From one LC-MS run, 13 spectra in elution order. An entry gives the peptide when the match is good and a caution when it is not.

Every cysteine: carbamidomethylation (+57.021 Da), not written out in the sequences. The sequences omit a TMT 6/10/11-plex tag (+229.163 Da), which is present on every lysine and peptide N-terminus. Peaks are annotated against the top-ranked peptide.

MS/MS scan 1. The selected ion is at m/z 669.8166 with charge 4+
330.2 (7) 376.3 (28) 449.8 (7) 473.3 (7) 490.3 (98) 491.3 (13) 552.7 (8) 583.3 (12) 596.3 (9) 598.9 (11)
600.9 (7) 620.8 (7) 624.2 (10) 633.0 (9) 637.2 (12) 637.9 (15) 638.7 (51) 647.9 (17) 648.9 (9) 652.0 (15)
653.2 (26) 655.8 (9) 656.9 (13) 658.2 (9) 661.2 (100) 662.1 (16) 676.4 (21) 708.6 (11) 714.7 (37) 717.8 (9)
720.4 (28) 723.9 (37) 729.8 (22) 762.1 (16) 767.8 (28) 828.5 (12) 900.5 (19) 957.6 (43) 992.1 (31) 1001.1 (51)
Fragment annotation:
y1: 376.3
b5^2: 449.8
y2-NH3: 473.3
y2: 490.3
y2+i: 491.3
b11^3: 552.7
b3: 583.3
b13^3: 600.9
b14^3: 638.7
y3: 676.4
b16^3: 729.8
b11^2: 828.5
b13^2: 900.5
b14^2: 957.6
b15-H2O^2: 992.1
b15^2: 1001.1
First choice: ESHWEENRNEN[Deamidated]SGNSWNK
Estimated confidence: 35%
Runners-up: ESHWEEN[Deamidated]RNENSGNSWNK [35%]; ESHWEENRN[Deamidated]ENSGNSWNK [25%]
Taxon: Homo sapiens

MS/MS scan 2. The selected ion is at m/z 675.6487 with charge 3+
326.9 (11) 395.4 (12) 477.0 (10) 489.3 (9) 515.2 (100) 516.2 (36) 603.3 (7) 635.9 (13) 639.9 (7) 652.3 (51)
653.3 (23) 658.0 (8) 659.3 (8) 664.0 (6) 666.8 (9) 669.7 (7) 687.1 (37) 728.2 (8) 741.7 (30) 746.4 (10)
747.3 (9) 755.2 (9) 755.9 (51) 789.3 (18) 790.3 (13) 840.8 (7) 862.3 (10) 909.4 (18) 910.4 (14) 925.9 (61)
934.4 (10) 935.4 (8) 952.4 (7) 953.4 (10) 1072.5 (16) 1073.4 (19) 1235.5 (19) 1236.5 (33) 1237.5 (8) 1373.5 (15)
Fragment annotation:
y5^2: 326.9
y6^2: 395.4
y7^2: 477.0
y4: 515.2
y4+i: 516.2
y9^2: 639.9
y5: 652.3
y5+i: 653.3
b3: 659.3
b8^2: 687.1
b4-H2O: 728.2
b4 or b9-H2O^2: 746.4
b9^2: 755.2
y6: 789.3
y12^2: 840.8
b5: 909.4
b12^2: 925.9
y7-H2O: 934.4
y7: 952.4
b6: 1072.5
b7: 1235.5
First choice: DWQSYYYHHPQDR with an M+1 precursor
Estimated confidence: 99%
Runners-up: none close
Elemental formula: C90[13C]4H123N24[15N]O26; Calculated mass: 2022.9176 Da; Share of listed intensity explained: 63%; Backbone bonds with an ion: 9 of 12; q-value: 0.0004; Taxon: Homo sapiens; Order not shown by the fragments: W2-Q3, P10-D12

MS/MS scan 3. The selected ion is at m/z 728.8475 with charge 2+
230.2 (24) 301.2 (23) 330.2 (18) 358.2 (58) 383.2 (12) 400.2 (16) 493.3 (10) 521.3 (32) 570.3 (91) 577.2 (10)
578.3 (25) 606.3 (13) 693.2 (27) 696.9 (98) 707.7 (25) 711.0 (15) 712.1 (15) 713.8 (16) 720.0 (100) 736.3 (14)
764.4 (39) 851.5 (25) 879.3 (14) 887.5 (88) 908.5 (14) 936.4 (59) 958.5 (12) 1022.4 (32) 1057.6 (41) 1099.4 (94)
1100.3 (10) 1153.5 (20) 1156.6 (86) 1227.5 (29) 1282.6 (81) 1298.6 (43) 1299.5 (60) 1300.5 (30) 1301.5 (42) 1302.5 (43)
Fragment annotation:
a1: 330.2
b1: 358.2
a2: 493.3
b2: 521.3
b3: 578.3
y5: 606.3
y6: 693.2
prec-H2O^2: 720.0
a4: 736.3
b4: 764.4
b5: 851.5
y7: 879.3
b6: 908.5
y8: 936.4
b7: 1022.4
y9: 1099.4
y9+i: 1100.3
b8: 1153.5
b9: 1282.6
First choice: QYGWSGNMER
Estimated confidence: 99%
Runners-up: none close
Elemental formula: C60[13C]4H94N17[15N]O19S; Calculated mass: 1455.6768 Da; Share of listed intensity explained: 45%; Backbone bonds with an ion: 9 of 9; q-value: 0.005; Order not shown by the fragments: none

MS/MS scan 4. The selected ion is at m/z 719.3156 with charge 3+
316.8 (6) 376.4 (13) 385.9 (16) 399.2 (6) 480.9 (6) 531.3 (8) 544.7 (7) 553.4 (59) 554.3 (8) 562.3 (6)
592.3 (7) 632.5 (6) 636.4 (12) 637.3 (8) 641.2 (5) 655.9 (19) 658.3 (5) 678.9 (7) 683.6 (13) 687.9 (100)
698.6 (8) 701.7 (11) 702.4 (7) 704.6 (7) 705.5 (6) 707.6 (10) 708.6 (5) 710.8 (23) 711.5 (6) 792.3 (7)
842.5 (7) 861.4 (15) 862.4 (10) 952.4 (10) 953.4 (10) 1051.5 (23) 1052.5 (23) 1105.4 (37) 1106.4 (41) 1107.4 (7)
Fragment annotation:
y3: 399.2
b3: 531.3
y9^2: 553.4
b10^2: 683.6
b5: 792.3
b6: 952.4
b7: 1051.5
y9: 1105.4
First choice: PGFTCCVPGCYNN[Deamidated]SHR
Estimated confidence: 65%
Runners-up: PGFTCCVPGCYN[Deamidated]NSHR [15%]; something unlisted [20%]
Taxon: Homo sapiens

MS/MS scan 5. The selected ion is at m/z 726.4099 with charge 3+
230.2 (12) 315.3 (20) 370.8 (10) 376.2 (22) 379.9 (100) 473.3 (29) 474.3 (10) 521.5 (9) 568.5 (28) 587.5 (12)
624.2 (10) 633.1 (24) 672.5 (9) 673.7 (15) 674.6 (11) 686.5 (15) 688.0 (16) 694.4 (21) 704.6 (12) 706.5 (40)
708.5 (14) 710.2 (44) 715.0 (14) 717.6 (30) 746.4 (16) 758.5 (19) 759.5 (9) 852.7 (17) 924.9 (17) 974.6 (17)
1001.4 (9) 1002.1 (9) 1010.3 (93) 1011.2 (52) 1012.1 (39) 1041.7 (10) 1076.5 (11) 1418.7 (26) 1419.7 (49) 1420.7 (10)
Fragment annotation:
y3^2: 315.3
y1: 376.2
y2: 473.3
y2+i: 474.3
b5^2: 521.5
y7^2: 568.5
y8^2: 633.1
b2: 686.5
b8^2: 710.2
y4: 758.5
y4+i: 759.5
b10^2: 852.7
y11^2: 924.9
b5: 1041.7
b8: 1418.7
First choice: VKPEEMMDERPK with an M+1 precursor
Estimated confidence: 99%
Runners-up: none close
Elemental formula: C86[13C]12H165N20[15N]3O27S2; Calculated mass: 2175.2000 Da; Share of listed intensity explained: 32%; Backbone bonds with an ion: 8 of 11; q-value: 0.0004; Taxon: Homo sapiens; Order not shown by the fragments: P3-E4, M6-D8

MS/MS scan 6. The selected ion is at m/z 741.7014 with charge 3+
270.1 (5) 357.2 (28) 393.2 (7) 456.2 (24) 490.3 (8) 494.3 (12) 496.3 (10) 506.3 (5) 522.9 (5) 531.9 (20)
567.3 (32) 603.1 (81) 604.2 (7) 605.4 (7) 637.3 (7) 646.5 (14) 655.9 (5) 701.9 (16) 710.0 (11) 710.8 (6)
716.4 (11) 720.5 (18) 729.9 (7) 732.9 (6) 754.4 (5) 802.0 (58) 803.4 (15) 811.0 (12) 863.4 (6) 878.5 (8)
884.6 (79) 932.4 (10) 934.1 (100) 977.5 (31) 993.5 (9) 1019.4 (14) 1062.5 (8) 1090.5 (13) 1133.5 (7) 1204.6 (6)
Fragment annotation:
y2: 270.1
y3: 357.2
b1: 393.2
y4: 456.2
b2: 494.3
b8^2: 496.3
b9^2: 531.9
b10^2: 567.3
b11^2: 603.1
b12^2: 646.5
b13-H2O^2: 701.9
y6: 716.4
b14^2: 754.4
b15-H2O^2: 802.0
y7: 803.4
b15^2: 811.0
b6: 863.4
b16^2: 884.6
y8: 932.4
b17^2: 934.1
b18^2: 977.5
y9: 1019.4
b9: 1062.5
y10: 1090.5
b10: 1133.5
b11: 1204.6
First choice: YTPSGQAGAAASESLFVSNH
Estimated confidence: 99%
Runners-up: none close
Elemental formula: C94[13C]4H148N25[15N]O33; Calculated mass: 2222.0807 Da; Share of listed intensity explained: 85%; Backbone bonds with an ion: 14 of 19; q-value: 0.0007; Taxon: Homo sapiens; Order not shown by the fragments: P3-Q6, A7-G8, N19-H20

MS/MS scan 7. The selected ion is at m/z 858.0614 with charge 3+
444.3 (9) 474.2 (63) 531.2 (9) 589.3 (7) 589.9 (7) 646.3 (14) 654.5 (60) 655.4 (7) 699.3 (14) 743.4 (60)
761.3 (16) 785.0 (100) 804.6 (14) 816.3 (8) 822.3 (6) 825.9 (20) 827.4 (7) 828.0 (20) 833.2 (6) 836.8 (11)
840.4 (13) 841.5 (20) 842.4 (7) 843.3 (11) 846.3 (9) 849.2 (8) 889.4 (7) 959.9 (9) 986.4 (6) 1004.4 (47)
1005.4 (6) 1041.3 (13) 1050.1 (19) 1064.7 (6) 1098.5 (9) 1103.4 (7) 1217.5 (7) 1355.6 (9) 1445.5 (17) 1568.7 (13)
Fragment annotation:
b2: 444.3
y4: 474.2
y5: 589.3
y6: 646.3
b4: 654.5
b4+i: 655.4
y7-H2O: 743.4
y7: 761.3
b12^2: 785.0
y8: 889.4
y17^2: 959.9
y9-H2O: 986.4
y9: 1004.4
y9+i: 1005.4
b17-H2O^2: 1041.3
b17^2: 1050.1
b18^2: 1098.5
y10: 1103.4
y11: 1217.5
b10: 1355.6
b12: 1568.7
First choice: LTPLPEDNS[Formyl]MNVDQDGDPSDR
Estimated confidence: 80%
Runners-up: something unlisted [20%]

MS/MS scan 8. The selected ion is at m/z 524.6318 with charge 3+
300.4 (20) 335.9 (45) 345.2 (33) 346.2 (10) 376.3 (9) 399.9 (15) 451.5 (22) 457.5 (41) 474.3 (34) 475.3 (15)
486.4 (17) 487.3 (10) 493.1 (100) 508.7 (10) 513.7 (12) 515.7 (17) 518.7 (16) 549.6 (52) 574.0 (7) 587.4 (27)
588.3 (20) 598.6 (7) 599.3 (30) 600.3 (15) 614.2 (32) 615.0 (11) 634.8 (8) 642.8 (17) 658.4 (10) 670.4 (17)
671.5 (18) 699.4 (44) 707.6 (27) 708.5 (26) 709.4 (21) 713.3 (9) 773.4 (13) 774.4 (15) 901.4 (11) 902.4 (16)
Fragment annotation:
b4^2: 335.9
y3: 345.2
y8^2: 451.5
b6^2: 457.5
y4: 474.3
y4+i: 475.3
b2: 486.4
b7^2: 493.1
b8^2: 549.6
y5: 587.4
y11-H2O^2: 598.6
b3: 599.3
b3+i: 600.3
b9^2: 614.2
b10^2: 642.8
y6: 658.4
b4: 670.4
y7: 773.4
y8: 901.4
First choice: QQLAQDALEGLR with an M+1 precursor
Estimated confidence: 98%
Runners-up: none close
Elemental formula: C64[13C]4H116N19[15N]O22; Calculated mass: 1569.8678 Da; Share of listed intensity explained: 61%; Backbone bonds with an ion: 9 of 11; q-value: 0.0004; Taxon: Homo sapiens; Order not shown by the fragments: Q1-Q2, L11-R12

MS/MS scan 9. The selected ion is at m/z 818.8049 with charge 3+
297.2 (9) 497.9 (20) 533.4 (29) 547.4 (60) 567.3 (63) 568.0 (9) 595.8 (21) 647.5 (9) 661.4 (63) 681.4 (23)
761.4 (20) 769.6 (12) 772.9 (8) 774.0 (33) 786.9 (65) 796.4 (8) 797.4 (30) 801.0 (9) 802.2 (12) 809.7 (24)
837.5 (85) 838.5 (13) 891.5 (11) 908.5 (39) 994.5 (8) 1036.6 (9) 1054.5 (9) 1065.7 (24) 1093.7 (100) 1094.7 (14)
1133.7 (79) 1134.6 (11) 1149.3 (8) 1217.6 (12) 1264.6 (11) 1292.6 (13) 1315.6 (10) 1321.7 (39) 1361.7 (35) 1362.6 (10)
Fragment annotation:
b9^2: 497.9
b10^2: 547.4
y12^2: 567.3
b11^2: 595.8
b12^2: 661.4
y14^2: 681.4
b6: 769.6
b14^2: 774.0
b15^2: 809.7
y9: 837.5
y9+i: 838.5
y10-NH3 or y19-NH3^2: 891.5
y10: 908.5
b9: 994.5
y11: 1036.6
a10: 1065.7
b10: 1093.7
b10+i: 1094.7
y12: 1133.7
y12+i: 1134.6
y13: 1264.6
b12: 1321.7
y14: 1361.7
y14+i: 1362.6
First choice: AAGR[Methyl]GIPAGVPMPQAPAGLAGPVR
Estimated confidence: 35%
Runners-up: something unlisted [65%]

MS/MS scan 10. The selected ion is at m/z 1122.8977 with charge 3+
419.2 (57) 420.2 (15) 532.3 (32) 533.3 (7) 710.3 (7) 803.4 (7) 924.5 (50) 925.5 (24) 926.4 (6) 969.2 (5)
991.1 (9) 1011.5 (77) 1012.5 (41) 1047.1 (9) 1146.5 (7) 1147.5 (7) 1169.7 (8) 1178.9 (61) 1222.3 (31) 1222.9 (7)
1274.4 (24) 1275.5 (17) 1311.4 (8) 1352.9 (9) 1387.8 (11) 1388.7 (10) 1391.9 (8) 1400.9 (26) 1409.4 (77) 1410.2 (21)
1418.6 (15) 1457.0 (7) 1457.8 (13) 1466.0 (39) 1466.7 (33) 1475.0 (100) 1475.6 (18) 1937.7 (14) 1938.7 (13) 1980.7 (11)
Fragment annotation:
y3: 419.2
y3+i: 420.2
y4: 532.3
y4+i: 533.3
b5: 710.3
y7: 803.4
b7: 924.5
b7+i: 925.5
b8: 1011.5
b8+i: 1012.5
b18^2: 1047.1
y10: 1146.5
y21-H2O^2: 1169.7
y21^2: 1178.9
y22^2: 1222.3
y11: 1274.4
y11+i: 1275.5
b23^2: 1311.4
b24-H2O^2: 1352.9
y12: 1387.8
y12+i: 1388.7
b25-H2O^2 or b12: 1409.4
b25^2: 1418.6
b26-H2O^2: 1466.0
b26^2: 1475.0
First choice: PGPTQTLSPN[Deamidated]GENNNDIIQDNNGTIIPFR
Estimated confidence: 35%
Runners-up: PGPTQTLSPNGENNNDIIQDNN[Deamidated]GTIIPFR [15%]; PGPTQTLSPNGENNN[Deamidated]DIIQDNNGTIIPFR [10%]; PGPTQTLSPNGEN[Deamidated]NNDIIQDNNGTIIPFR [10%]; something unlisted [30%]

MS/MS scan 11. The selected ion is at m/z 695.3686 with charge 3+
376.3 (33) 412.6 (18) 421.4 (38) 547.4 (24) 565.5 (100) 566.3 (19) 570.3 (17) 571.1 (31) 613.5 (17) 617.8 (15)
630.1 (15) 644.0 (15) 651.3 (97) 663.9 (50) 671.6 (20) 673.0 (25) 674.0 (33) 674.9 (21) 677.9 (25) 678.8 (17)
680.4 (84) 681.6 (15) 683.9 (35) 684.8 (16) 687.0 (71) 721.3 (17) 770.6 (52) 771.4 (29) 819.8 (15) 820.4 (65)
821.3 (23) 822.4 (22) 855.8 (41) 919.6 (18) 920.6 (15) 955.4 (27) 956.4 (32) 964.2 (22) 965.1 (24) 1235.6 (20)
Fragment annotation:
b8^2: 565.5
b3: 570.3
b10^2: 671.6
b11^2: 721.3
b12^2 or b5: 770.6
b13^2: 820.4
b14^2: 855.8
b15^2: 919.6
y9: 955.4
First choice: VQIEAAQCPDVVVAQID
Estimated confidence: 90%
Runners-up: none close
Elemental formula: C87[13C]4H151N22[15N]O30S; Calculated mass: 2083.0822 Da; Share of listed intensity explained: 28%; Backbone bonds with an ion: 7 of 16; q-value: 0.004; Taxon: Homo sapiens; Order not shown by the fragments: V1-I3, E4-C8, P9-D10, I16-D17

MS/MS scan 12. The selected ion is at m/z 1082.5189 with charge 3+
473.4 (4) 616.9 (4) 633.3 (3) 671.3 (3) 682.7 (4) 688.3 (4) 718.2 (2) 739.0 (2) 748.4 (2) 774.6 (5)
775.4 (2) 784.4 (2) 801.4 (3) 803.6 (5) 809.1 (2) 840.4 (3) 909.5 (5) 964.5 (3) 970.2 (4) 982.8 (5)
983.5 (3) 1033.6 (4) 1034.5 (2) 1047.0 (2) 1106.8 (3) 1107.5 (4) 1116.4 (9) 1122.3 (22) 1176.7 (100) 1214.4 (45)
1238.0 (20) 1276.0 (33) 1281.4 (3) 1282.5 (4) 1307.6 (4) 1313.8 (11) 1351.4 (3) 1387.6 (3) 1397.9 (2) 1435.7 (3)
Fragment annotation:
y2: 473.4
y3: 633.3
y4: 748.4
b12^2: 774.6
y15^2: 970.2
y7: 1033.6
y7+i: 1034.5
b17^2: 1106.8
b7: 1107.5
First choice: MNDPEYQAQGLAMYLQEN[Deamidated]GIDCPK with an M+1 precursor
Estimated confidence: 50%
Runners-up: MN[Deamidated]DPEYQAQGLAMYLQENGIDCPK with an M+1 precursor [20%]; something unlisted [30%]

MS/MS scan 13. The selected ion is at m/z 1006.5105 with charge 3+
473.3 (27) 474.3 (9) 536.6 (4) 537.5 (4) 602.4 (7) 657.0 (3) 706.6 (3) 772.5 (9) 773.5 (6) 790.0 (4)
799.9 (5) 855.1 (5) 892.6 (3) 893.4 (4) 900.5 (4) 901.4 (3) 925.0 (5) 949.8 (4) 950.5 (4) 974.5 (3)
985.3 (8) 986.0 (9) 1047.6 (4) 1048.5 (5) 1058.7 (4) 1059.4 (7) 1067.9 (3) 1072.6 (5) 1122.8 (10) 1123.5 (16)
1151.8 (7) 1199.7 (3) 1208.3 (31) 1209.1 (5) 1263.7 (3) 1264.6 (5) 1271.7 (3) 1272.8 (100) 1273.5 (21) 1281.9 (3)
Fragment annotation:
y2: 473.3
y2+i: 474.3
y3: 602.4
b10^2: 657.0
y5: 772.5
y5+i: 773.5
b15^2: 892.6
y6: 900.5
b17^2: 985.3
y7: 1047.6
b18^2: 1058.7
b19^2: 1122.8
First choice: AHMNVDIACAVADGENAFQGLEPK with an M+2 precursor
Estimated confidence: 70%
Runners-up: AHMN[Deamidated]VDIACAVADGENAFQGLEPK with an M+1 precursor [15%]; something unlisted [15%]
Taxon: Homo sapiens

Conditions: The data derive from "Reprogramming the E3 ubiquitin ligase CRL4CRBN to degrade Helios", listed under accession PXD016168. The sample analysed here came from Homo sapiens. Experimental condition: run type: fraction series; strain: Jurkat; material: cells; health: T-cell acute lymphoblastic leukemia cell line; time: 4 hours; tmt channels: vehicle (DMSO) x3, ALV1 1 µM, ALV2 1 µM; fraction: 6. The proteins underwent trypsin digestion. For these measurements the instrument was Orbitrap Fusion Lumos and fragmentation was done by CID. Low-resolution MS/MS; allow 0.5 m/z on fragment masses.